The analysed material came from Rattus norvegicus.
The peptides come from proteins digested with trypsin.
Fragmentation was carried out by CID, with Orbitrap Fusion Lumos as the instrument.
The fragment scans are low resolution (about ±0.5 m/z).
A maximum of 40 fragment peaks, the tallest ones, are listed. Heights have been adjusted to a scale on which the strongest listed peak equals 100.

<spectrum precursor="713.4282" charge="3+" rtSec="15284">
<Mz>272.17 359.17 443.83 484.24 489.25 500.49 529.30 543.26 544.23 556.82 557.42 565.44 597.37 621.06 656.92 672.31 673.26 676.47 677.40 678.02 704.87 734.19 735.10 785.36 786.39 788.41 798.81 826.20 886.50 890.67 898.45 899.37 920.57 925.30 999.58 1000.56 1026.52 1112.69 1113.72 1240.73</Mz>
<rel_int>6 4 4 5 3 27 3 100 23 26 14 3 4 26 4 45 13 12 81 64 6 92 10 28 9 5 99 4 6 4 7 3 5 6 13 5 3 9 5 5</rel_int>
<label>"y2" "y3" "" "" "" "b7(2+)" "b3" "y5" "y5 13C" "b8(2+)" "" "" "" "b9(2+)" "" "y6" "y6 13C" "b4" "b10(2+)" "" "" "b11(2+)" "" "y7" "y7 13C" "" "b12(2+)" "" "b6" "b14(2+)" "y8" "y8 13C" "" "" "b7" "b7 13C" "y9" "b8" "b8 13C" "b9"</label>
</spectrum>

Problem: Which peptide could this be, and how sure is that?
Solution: (+229.16)-VSLFPLLLQLLEPSSPR (near certain, 99%)

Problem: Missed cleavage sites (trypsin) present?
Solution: There are none.

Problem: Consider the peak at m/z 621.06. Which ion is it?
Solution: The ion observed at m/z 621.06 is b9(2+). It represents the first 9 residues (VSLFPLLLQ), charge 2+.

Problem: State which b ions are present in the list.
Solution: b3, b4, b6, b7, b8, b9, b10, b11, b12 and b14.